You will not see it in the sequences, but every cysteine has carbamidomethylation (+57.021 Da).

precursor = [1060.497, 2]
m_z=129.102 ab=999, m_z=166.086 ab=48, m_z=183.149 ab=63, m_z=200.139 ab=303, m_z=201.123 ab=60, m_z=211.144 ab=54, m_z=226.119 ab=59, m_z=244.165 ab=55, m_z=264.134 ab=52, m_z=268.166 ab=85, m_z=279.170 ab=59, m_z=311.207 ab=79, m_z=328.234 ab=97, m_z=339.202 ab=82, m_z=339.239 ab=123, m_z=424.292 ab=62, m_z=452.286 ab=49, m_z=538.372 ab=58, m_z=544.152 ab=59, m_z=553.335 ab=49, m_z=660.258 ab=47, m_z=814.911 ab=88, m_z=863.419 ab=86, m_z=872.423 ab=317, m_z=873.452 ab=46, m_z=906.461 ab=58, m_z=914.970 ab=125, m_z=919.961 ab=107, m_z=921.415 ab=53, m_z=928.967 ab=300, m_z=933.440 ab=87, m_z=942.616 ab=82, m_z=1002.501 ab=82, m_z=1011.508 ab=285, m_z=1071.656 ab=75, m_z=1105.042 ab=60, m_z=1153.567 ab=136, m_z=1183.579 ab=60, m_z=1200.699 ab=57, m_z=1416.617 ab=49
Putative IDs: {"AKKPIKYLEES(+79.97)DEDDLF": "high"}
Monoisotopic mass: 2118.9762 Da; Explained intensity: 46%; Order not shown by the fragments: A1-K2, P4-I5, K6-L8, S11-D15
Matched peaks:
m_z=129.102 ab=999 ann=n/a, m_z=166.086 ab=48 ann=y1, m_z=183.149 ab=63 ann=internal-PI-CO, m_z=200.139 ab=303 ann=b2, m_z=201.123 ab=60 ann=n/a, m_z=211.144 ab=54 ann=internal-PI, m_z=226.119 ab=59 ann=n/a, m_z=244.165 ab=55 ann=n/a, m_z=264.134 ab=52 ann=n/a, m_z=268.166 ab=85 ann=n/a, m_z=279.170 ab=59 ann=y2, m_z=311.207 ab=79 ann=b3-NH3, m_z=328.234 ab=97 ann=b3, m_z=339.202 ab=82 ann=n/a, m_z=339.239 ab=123 ann=internal-KPI, m_z=424.292 ab=62 ann=n/a, m_z=452.286 ab=49 ann=n/a, m_z=538.372 ab=58 ann=b5, m_z=544.152 ab=59 ann=n/a, m_z=553.335 ab=49 ann=n/a, m_z=660.258 ab=47 ann=n/a, m_z=814.911 ab=88 ann=b14-H3PO4++, m_z=863.419 ab=86 ann=n/a, m_z=872.423 ab=317 ann=b15-H3PO4++, m_z=873.452 ab=46 ann=n/a, m_z=906.461 ab=58 ann=n/a, m_z=914.970 ab=125 ann=n/a, m_z=919.961 ab=107 ann=n/a, m_z=921.415 ab=53 ann=b15++, m_z=928.967 ab=300 ann=b16-H3PO4++, m_z=933.440 ab=87 ann=n/a, m_z=942.616 ab=82 ann=b8, m_z=1002.501 ab=82 ann=n/a, m_z=1011.508 ab=285 ann=parent-H3PO4++, m_z=1071.656 ab=75 ann=b9, m_z=1105.042 ab=60 ann=n/a, m_z=1153.567 ab=136 ann=n/a, m_z=1183.579 ab=60 ann=n/a, m_z=1200.699 ab=57 ann=b10, m_z=1416.617 ab=49 ann=n/a

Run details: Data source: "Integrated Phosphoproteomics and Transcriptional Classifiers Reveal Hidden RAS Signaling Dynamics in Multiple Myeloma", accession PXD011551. The sample comes from Homo sapiens. The digest was prepared with trypsin. Note that the data were acquired on Q Exactive Plus with HCD fragmentation.